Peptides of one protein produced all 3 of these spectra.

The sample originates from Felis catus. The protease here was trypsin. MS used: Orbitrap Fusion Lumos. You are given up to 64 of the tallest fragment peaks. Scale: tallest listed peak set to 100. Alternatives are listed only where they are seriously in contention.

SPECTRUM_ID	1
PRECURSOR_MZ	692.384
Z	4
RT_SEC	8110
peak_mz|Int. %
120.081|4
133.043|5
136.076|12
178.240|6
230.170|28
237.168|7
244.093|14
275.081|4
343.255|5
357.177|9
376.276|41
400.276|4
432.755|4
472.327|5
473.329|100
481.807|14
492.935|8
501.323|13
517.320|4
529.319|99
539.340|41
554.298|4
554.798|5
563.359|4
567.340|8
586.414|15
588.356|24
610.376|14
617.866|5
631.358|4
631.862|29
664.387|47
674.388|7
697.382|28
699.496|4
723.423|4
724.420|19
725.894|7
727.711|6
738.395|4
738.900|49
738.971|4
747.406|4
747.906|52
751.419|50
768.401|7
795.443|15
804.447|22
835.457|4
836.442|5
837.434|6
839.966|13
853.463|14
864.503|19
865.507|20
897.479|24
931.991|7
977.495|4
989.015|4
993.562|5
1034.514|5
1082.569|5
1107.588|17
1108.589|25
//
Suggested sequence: [+229.1629]-K[+229.1629]FLDGNEMTLADC[+57.0215]NLLPK[+229.1629]
How sure: 0.99
Peak assignments: y2 = 473.329, b9^2 = 747.906, b9-H2O^2 = 738.900, y1 = 376.276, b7^2 = 631.862, b8^2 = 697.382, whole tag = 230.170, b12^2 = 897.479, b10^2 = 804.447, y3 = 586.414, b10-H2O^2 = 795.443, b4^2 = 481.807, int NE = 244.093, b11^2 = 839.966, b6^2 = 567.340, y2^2 = 237.168, imm. C(cam) = 133.043, b14^2 = 1034.514, int C[+57.0215]N = 275.081, b13^2 = 977.495, imm. F = 120.081, y4 = 699.496
Likely interfering peptide: [+229.1629]-VTSAYLQDIENAYK[+229.1629]/3 at m/z 691.71, with b3 = 517.320, y2 = 539.340, b4 = 588.356, y3 = 610.376, y4 = 724.420, b5 = 751.419, y5 = 853.463, b6 = 864.503, b8 = 1107.588

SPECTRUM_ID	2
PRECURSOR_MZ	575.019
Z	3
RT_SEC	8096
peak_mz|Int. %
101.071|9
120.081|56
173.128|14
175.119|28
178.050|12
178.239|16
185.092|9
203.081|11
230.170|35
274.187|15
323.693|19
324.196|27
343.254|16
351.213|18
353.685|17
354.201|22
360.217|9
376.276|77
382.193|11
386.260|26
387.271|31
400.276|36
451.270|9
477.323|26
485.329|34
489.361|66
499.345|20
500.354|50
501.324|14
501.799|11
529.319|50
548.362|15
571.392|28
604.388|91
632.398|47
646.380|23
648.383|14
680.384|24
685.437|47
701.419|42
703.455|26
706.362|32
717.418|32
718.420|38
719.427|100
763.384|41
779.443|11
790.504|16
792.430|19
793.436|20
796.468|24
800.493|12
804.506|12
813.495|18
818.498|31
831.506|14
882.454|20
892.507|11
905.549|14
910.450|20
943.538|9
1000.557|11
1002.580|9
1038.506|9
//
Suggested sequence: [+229.1629]-GVVFSVTTVDLK[+229.1629]
How sure: 0.99
Peak assignments: b5 = 719.427, y3 = 604.388, y1 = 376.276, y2 = 489.361, imm. F = 120.081, b4 = 632.398, b5-H2O = 701.419, whole tag = 230.170, b3 = 485.329, b6 = 818.498, b2 = 386.260, y4 = 703.455, a6 = 790.504, y6 = 905.549, y5 = 804.506, b6-H2O = 800.493, b8-H2O = 1002.580
Likely interfering peptide: [+229.1629]-VGLM[+15.9949]AIVDEATK[+229.1629]/3 at m/z 574.34, with y2 = 477.323, b3 = 499.345, y3 = 548.362, b4 = 646.380, b5 = 717.418, y5 = 792.430

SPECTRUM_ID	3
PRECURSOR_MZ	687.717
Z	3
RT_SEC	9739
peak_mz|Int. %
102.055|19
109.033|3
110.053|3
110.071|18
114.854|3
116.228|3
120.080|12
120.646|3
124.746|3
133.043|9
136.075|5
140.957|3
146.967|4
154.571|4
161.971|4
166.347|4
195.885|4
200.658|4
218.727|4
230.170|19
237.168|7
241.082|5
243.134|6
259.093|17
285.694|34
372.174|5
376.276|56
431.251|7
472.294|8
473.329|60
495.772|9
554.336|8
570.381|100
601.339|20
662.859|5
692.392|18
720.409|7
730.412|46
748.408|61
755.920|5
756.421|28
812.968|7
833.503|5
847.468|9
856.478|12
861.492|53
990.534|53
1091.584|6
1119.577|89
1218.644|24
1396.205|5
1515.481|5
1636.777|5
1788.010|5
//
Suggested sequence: [+229.1629]-IEEFLEEVLC[+57.0215]PPK[+229.1629]
How sure: 0.99
Peak assignments: y3 = 570.381, b7 = 1119.577, b4 = 748.408, y2 = 473.329, y1 = 376.276, b6 = 990.534, b5 = 861.492, y4 = 730.412, y3^2 = 285.694, b8 = 1218.644, b3 = 601.339, whole tag = 230.170, imm. E = 102.055, int EE = 259.093, imm. F = 120.080, imm. C(cam) = 133.043, b2 = 472.294, a4 = 720.409, y2^2 = 237.168, a7 = 1091.584, int LE = 243.134, int LEE = 372.174, int EE-H2O = 241.082

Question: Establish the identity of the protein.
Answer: Chloride intracellular channel protein (CLIC4, A0ABI8AD37).

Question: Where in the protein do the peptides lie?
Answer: GVVFSVTTVDLK (49-60), IEEFLEEVLCPPK (91-103), KFLDGNEMTLADCNLLPK (177-194).

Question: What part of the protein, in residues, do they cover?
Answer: 17% coverage, from 43 of 253 residues.